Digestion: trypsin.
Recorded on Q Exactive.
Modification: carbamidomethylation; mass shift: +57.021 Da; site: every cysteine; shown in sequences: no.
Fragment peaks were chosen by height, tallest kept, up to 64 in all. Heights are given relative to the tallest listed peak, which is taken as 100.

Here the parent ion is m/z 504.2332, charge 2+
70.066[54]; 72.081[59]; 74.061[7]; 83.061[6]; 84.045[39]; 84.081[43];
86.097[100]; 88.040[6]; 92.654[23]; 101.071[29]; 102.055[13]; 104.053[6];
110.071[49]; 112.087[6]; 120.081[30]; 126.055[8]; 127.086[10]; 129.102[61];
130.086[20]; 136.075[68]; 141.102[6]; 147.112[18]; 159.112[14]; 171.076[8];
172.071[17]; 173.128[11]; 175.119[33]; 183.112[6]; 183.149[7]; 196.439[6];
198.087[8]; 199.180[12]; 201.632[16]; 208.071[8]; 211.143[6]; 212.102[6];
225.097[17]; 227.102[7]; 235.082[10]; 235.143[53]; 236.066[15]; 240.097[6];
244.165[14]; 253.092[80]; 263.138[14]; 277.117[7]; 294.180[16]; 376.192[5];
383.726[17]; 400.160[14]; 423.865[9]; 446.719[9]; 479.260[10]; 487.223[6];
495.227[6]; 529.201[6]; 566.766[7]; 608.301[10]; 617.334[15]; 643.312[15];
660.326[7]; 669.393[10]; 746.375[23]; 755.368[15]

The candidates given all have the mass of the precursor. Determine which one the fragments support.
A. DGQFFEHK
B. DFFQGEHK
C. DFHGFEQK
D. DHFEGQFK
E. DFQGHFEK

D

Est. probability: 99%
Interpreted peaks:
m/z 253.09: b2
m/z 129.10: y1-H2O
m/z 110.07: Imm-H
m/z 84.08: Imm-K-NH3
m/z 84.05: Imm-E-H2O
m/z 120.08: Imm-F
m/z 101.07: Imm-Q
m/z 130.09: y1-NH3
m/z 147.11: y1
m/z 225.10: a2
m/z 294.18: y2
m/z 755.37: y6
m/z 400.16: b3
m/z 102.06: Imm-E
m/z 235.08: b2-H2O
m/z 608.30: y5
m/z 479.26: y4
m/z 446.72: y7²⁺
m/z 88.04: a1
m/z 529.20: b4
m/z 495.23: precursor-H2O²⁺